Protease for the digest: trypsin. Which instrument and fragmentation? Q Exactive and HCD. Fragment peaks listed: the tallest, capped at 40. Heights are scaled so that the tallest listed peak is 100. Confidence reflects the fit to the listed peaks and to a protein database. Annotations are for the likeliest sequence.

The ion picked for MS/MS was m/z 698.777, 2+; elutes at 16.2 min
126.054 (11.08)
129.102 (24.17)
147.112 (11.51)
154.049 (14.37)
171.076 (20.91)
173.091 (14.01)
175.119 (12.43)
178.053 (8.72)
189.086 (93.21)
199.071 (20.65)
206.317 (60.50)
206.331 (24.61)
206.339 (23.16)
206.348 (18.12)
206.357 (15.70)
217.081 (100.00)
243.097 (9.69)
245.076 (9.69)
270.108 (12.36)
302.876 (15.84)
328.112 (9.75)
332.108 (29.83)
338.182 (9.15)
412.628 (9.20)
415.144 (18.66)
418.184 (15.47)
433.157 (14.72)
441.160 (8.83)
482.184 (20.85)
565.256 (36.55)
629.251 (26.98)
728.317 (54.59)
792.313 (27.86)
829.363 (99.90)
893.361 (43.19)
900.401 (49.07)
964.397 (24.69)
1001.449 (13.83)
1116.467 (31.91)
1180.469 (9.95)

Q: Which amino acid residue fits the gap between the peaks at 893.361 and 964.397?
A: gap=71.036; residue=alanine (A); residue mass=71.037

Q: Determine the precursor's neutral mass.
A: 1395.539 Da, found by subtracting 1.00728 from the m/z and multiplying the difference by 2.

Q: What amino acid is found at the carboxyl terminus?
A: R = arginine.

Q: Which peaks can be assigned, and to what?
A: 217.081 b2, 829.363 y6-CH4SO, 189.086 a2, 728.317 y5-CH4SO, 900.401 y7-CH4SO, 893.361 y6, 565.256 y4-CH4SO, 1116.467 y9-CH4SO, 332.108 b3, 792.313 y5, 629.251 y4, 964.397 y7, 482.184 y3, 199.071 b2-H2O, 415.144 b4-H2O, 418.184 y3-CH4SO, 433.157 b4, 173.091 int TA, 1001.449 y8-CH4SO, 175.119 y1, 1180.469 y9, 245.076 int ED

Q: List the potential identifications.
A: SEDTATYFC[Carbamidomethyl]M[Oxidation]R 99%

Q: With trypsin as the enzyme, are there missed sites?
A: No, none.

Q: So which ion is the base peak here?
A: Identity of m/z 217.081: b2 - the first 2 residues (SE), charge 1+.

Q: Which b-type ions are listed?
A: b2, b3 and b4.

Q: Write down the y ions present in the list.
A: y1, y3, y4, y5, y6, y7 and y9.